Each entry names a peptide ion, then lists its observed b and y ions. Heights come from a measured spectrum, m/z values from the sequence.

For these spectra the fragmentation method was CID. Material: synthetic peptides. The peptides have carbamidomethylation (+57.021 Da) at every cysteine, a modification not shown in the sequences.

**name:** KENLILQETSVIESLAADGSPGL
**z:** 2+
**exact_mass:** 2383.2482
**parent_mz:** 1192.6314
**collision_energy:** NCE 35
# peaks
372.19 : 1 <b3>
373.21 : 2 <y4>
430.23 : 3 <y5>
485.27 : 3 <b4>
545.26 : 6 <y6>
598.36 : 23 <b5>
616.29 : 15 <y7>
628.35 : 1 <b11^2>
687.33 : 15 <y8>
711.44 : 19 <b6>
749.41 : 1 <b13^2>
792.93 : 1 <b14^2>
800.41 : 7 <y9>
839.50 : 18 <b7>
849.47 : 2 <b15^2>
884.99 : 4 <b16^2>
887.45 : 15 <y10>
920.51 : 5 <b17^2>
968.54 : 21 <b8>
978.02 : 7 <b18^2>
1006.53 : 3 <b19^2>
1016.49 : 25 <y11>
1050.05 : 28 <b20^2>
1069.59 : 24 <b9>
1098.57 : 2 <b21^2>
1127.08 : 10 <b22^2>
1129.57 : 53 <y12>
1156.62 : 18 <b10>
1228.64 : 3 <y13>
1255.69 : 100 <b11>
1315.67 : 4 <y14>
1368.77 : 69 <b12>
1416.72 : 5 <y15>
1497.82 : 35 <b13>
1545.76 : 7 <y16>
1584.85 : 13 <b14>
1673.82 : 11 <y17>
1697.93 : 33 <b15>
1768.97 : 33 <b16>
1786.91 : 13 <y18>
1840.01 : 26 <b17>
1899.99 : 1 <y19>
1955.03 : 18 <b18>

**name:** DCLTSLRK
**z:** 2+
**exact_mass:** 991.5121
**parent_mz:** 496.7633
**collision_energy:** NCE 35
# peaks
147.11 : 2 <y1>
252.17 : 1 <y4^2>
276.06 : 23 <b2>
302.69 : 1 <y5^2>
303.21 : 4 <y2>
359.23 : 3 <y6^2>
389.15 : 5 <b3>
416.30 : 5 <y3>
423.71 : 2 <b7^2>
439.25 : 100 <y7^2>
490.20 : 7 <b4>
503.33 : 11 <y4>
577.23 : 1 <b5>
604.38 : 51 <y5>
690.31 : 1 <b6>
717.46 : 35 <y6>
846.41 : 8 <b7>
877.49 : 1 <y7>

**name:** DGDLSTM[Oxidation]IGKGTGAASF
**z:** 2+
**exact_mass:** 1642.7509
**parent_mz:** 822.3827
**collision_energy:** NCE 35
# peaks
253.12 : 8 <y2>
288.08 : 10 <b3>
324.16 : 9 <y3>
395.19 : 3 <y4>
398.20 : 1 <y9^2>
401.17 : 7 <b4>
452.21 : 12 <y5>
488.20 : 8 <b5>
528.26 : 5 <y11^2>
546.26 : 2 <b11^2>
553.26 : 8 <y6>
578.79 : 2 <y12^2>
589.25 : 5 <b6>
596.78 : 4 <b12^2>
610.28 : 25 <y7>
622.30 : 3 <y13^2>
625.29 : 6 <b13^2>
660.81 : 40 <b14^2>
678.85 : 36 <y14^2>
696.33 : 76 <b15^2>
736.28 : 17 <b7>
736.36 : 17 <y15^2>
738.38 : 17 <y8>
739.84 : 72 <b16^2>
764.87 : 17 <y16^2>
795.40 : 100 <y9>
849.37 : 42 <b8>
906.39 : 9 <b9>
908.48 : 32 <y10>
1034.48 : 30 <b10>
1055.52 : 14 <y11>
1091.50 : 10 <b11>
1156.57 : 20 <y12>
1192.55 : 45 <b12>
1243.60 : 26 <y13>
1249.57 : 12 <b13>
1320.61 : 42 <b14>
1356.68 : 1 <y14>
1391.65 : 28 <b15>
1471.71 : 1 <y15>
1478.68 : 1 <b16>

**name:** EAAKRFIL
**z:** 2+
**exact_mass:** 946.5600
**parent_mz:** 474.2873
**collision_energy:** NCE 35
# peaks
201.09 : 4 <b2>
245.19 : 3 <y2>
272.12 : 3 <b3>
338.73 : 4 <y5^2>
352.20 : 2 <b6^2>
374.25 : 34 <y6^2>
392.25 : 1 <y3>
400.22 : 100 <b4>
408.74 : 50 <b7^2>
409.77 : 43 <y7^2>
548.36 : 16 <y4>
556.32 : 3 <b5>
676.45 : 10 <y5>
703.39 : 3 <b6>
747.49 : 15 <y6>
816.47 : 5 <b7>
818.52 : 1 <y7>

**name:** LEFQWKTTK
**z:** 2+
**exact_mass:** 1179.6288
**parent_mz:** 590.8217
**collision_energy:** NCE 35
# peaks
239.16 : 1 <y4^2>
243.13 : 20 <b2>
248.16 : 4 <y2>
332.19 : 1 <y5^2>
349.21 : 16 <y3>
390.20 : 5 <b3>
396.22 : 1 <y6^2>
467.25 : 1 <b7^2>
469.76 : 100 <y7^2>
477.30 : 12 <y4>
518.26 : 5 <b4>
534.28 : 17 <y8^2>
663.38 : 33 <y5>
704.34 : 9 <b5>
791.44 : 17 <y6>
832.44 : 4 <b6>
933.48 : 5 <b7>
938.51 : 50 <y7>
1034.53 : 7 <b8>
1067.55 : 2 <y8>

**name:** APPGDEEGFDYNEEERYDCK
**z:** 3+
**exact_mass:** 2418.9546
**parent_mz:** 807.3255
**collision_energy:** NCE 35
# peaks
266.15 : 1 <b3>
293.12 : 1 <y4^2>
307.14 : 3 <y2>
323.17 : 1 <b4>
371.17 : 1 <y5^2>
422.17 : 1 <y3>
435.69 : 1 <y6^2>
438.20 : 1 <b5>
500.21 : 1 <y7^2>
564.73 : 1 <y8^2>
567.24 : 1 <b6>
585.23 : 1 <y4>
621.76 : 1 <y9^2>
696.28 : 1 <b7>
703.29 : 3 <y10^2>
741.33 : 1 <y5>
753.30 : 1 <b8>
760.80 : 1 <y11^2>
834.34 : 1 <y12^2>
862.85 : 4 <y13^2>
870.38 : 1 <y6>
900.37 : 1 <b9>
927.37 : 2 <y14^2>
991.89 : 4 <y15^2>
999.42 : 1 <y7>
999.90 : 1 <b17^2>
1015.40 : 1 <b10>
1049.40 : 2 <y16^2>
1057.42 : 10 <b18^2>
1077.91 : 6 <y17^2>
1126.44 : 100 <y18^2>
1128.46 : 1 <y8>
1137.43 : 1 <b19^2>
1178.46 : 1 <b11>
1242.51 : 1 <y9>
1405.57 : 1 <y10>
1421.55 : 1 <b13>
1520.60 : 1 <y11>
1667.66 : 1 <y12>
1679.63 : 1 <b15>
1724.69 : 1 <y13>
1853.73 : 1 <y14>